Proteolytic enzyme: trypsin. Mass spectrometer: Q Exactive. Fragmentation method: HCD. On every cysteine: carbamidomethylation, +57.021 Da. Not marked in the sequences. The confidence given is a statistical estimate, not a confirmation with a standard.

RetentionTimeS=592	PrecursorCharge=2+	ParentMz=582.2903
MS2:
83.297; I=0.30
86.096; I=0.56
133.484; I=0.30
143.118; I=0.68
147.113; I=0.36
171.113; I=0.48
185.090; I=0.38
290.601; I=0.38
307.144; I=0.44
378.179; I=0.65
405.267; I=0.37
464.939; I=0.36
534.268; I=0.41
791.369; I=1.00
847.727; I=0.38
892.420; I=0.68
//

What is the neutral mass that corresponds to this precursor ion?
1162.566 Da. Working: subtract the proton mass 1.00728 from the m/z, then multiply by 2.

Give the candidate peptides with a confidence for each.
* VATTGAEGVACK - firm, 99%

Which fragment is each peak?
y8+ 791.369; y9+ 892.420; a2+ 143.118; y3+ 378.179; b2+ 171.113; y2+ 307.144; y5+ 534.268; y1+ 147.113

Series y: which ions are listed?
y1, y2, y3, y5, y8 and y9.

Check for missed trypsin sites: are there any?
No missed sites.